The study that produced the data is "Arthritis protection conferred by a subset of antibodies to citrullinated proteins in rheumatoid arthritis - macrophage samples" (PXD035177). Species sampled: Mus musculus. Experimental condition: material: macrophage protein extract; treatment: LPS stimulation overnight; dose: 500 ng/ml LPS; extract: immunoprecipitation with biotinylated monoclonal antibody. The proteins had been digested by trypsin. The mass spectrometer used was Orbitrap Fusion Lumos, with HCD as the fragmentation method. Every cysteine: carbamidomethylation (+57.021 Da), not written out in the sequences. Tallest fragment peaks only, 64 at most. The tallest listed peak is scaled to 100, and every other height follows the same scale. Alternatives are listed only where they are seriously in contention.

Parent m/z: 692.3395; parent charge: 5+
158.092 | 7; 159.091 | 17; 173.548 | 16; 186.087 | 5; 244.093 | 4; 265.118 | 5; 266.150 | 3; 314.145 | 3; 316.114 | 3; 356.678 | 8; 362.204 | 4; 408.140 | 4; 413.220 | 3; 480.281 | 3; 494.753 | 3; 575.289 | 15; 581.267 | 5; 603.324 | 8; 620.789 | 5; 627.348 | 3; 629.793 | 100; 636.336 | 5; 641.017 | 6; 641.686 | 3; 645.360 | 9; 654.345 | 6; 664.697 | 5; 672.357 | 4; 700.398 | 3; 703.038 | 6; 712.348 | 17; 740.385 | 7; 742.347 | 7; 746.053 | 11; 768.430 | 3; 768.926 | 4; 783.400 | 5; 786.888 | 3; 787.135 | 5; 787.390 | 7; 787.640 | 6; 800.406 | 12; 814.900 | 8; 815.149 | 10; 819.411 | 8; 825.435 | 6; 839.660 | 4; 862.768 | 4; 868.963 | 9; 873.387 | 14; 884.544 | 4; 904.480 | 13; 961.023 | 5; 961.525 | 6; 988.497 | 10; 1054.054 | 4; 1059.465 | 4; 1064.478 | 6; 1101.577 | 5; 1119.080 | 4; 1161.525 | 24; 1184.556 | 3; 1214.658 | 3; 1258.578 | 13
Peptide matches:
1) NAQGKDQMWYEDALASNHAIILYLHGNAGTR - confident, 99%
Precursor error: -0.6 ppm | Cleavages seen: 18 of 30 | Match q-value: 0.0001 | Protein match: Lysophosphatidylserine lipase ABHD12 (Abhd12, Q99LR1) | Protein positions: 151-181 | Organism: Mus musculus | Observed mass: 3456.661 Da
Interpreted peaks:
a2	158.092
W immonium	159.091
b2	186.087
b3	314.145
int. EDA	316.114
y7++	356.678
int. YED	408.140
y8++	413.220
y9++	494.753
y6	575.289
y17+++	603.324
y18+++	641.017
y19+++	664.697
y20+++	703.038
y7	712.348
b7	742.347
y21+++	746.053
y14++	768.430
y14++ isotope	768.926
y22+++	800.406
y8	825.435
y16++	868.963
b8	873.387
y17++	904.480
y18++	961.023
y18++ isotope	961.525
y9	988.497
y20++	1054.054
b9	1059.465
y10	1101.577
y11	1214.658